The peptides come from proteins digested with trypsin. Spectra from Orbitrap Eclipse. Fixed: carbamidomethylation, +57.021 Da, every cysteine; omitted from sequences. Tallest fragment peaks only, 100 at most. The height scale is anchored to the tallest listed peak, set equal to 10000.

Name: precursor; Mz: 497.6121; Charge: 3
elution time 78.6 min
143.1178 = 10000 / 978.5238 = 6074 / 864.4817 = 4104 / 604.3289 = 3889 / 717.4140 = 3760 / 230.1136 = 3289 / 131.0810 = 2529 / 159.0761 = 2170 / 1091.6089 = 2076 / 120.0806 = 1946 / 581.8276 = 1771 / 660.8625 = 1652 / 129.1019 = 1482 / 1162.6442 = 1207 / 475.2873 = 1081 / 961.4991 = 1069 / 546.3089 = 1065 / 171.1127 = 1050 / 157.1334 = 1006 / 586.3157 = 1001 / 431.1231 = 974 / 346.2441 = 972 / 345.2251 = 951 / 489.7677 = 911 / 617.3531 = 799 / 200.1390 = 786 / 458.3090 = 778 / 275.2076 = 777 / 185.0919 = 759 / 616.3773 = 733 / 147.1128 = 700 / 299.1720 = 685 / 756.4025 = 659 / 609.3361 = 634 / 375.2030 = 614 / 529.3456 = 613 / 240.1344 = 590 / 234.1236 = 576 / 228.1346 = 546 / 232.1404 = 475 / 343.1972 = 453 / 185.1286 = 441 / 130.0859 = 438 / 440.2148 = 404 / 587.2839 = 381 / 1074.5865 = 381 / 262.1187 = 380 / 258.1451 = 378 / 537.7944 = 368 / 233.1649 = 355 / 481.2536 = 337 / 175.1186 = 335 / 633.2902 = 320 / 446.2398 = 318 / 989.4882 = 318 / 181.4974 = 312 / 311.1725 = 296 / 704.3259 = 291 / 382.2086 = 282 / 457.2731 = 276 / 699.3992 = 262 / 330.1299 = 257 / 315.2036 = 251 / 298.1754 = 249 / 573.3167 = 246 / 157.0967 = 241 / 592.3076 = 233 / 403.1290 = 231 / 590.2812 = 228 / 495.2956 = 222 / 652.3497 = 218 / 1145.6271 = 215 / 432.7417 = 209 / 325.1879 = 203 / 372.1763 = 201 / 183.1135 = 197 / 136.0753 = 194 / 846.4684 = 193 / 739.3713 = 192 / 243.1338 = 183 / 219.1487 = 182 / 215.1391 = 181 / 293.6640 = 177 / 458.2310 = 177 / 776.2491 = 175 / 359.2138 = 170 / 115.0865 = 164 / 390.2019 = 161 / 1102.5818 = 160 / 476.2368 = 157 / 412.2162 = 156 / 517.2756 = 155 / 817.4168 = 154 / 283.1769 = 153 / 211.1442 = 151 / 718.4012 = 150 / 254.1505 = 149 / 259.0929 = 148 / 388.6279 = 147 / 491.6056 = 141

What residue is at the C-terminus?
Lysine, i.e. K.

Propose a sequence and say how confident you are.
GLSAALNFIEEAKK
Match confidence: 0.99

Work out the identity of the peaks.
- 147.1128: y1
- 275.2076: y2
- 346.2441: y3
- 475.2873: y4
- 604.3289: y5
- 717.4140: y6
- 359.2138: y6++
- 864.4817: y7
- 432.7417: y7++
- 978.5238: y8
- 489.7677: y8++
- 1091.6089: y9
- 546.3089: y9++
- 1162.6442: y10
- 581.8276: y10++
- 660.8625: y12++
- 171.1127: b2
- 258.1451: b3
- 129.1019: y1-H2O
- 130.0859: y1-NH3
- 457.2731: y4-H2O
- 586.3157: y5-H2O
- 293.6640: y5-H2O++
- 699.3992: y6-H2O
- 846.4684: y7-H2O
- 961.4991: y8-NH3
- 481.2536: y8-NH3++
- 1074.5865: y9-NH3
- 537.7944: y9-NH3++
- 1145.6271: y10-NH3
- 573.3167: y10-NH3++
- 652.3497: y12-NH3++
- 240.1344: b3-H2O
- 311.1725: b4-H2O
- 382.2086: b5-H2O
- 495.2956: b6-H2O
- 609.3361: b7-H2O
- 756.4025: b8-H2O
- 143.1178: a2
- 491.6056: p-H2O+++
- 131.0810: internal SA-CO
- 157.1334: internal AL-CO
- 159.0761: internal SA
- 185.1286: internal AL
- 200.1390: internal AK
- 215.1391: internal IE-CO
- 228.1346: internal LN
- 230.1136: internal SAA
- 234.1236: internal NF-CO
- 243.1338: internal IE
- 259.0929: internal EE
- 262.1187: internal NF
- 299.1720: internal ALN
- 330.1299: internal EEA
- 343.1972: internal LSAA
- 372.1763: internal IEE
- 375.2030: internal LNF
- 390.2019: internal FIE
- 446.2398: internal ALNF
- 120.0806: F immonium